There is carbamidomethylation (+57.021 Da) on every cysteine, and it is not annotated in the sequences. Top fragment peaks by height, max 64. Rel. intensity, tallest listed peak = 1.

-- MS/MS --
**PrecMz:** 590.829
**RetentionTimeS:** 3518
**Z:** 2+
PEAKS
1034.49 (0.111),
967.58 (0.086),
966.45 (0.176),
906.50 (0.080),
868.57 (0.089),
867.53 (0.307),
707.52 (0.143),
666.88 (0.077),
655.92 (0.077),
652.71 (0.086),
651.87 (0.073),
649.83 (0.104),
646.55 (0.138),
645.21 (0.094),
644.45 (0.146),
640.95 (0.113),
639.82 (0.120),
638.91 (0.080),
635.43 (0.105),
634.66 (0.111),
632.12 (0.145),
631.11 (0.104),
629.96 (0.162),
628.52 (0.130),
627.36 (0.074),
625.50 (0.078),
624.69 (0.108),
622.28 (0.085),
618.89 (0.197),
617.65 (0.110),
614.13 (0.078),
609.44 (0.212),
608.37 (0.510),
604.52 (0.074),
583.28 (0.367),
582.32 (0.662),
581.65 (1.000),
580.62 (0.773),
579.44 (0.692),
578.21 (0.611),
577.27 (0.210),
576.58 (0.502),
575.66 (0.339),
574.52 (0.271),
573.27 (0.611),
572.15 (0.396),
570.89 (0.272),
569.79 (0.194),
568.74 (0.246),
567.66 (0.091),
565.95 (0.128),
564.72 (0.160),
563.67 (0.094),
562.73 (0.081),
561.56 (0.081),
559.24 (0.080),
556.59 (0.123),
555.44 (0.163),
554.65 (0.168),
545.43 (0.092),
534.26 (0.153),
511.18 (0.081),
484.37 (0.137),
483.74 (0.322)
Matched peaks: 511.18 [y4]; 608.37 [y5 +P]; 707.52 [y6 +V]; 867.53 [y7 +C]; 966.45 [y8 +V]; 483.74 [y8 2+]; 573.27 [b5]; 906.50 [b8 +PHV]; 1034.49 [b9 +Q]; 581.65 [precursor-H2O 2+]; 609.44 [y5 13C]; 868.57 [y7 13C]; 967.58 [y8 13C]
Proposed peptides:
1. ITVCVPHVQK - firm, 99%
PTMs: only the fixed ones | Calculated mass: 1179.6434 Da | Backbone bonds with an ion: 7 of 9 | Species: Saccharomyces cerevisiae | Measured neutral mass: 1179.643 Da | Order taken from the database: I1-T2, H7-V8

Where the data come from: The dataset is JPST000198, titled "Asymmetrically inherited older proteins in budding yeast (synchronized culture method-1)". Source organism: Saccharomyces cerevisiae. Experimental condition: material: daughter cells; treatment: alpha-factor synchronization; time: one cell cycle after G1 release; fraction: fraction 23. The proteins were cleaved with trypsin. What were the spectra measured on? LTQ Orbitrap. Fragment tolerance: 0.5 m/z.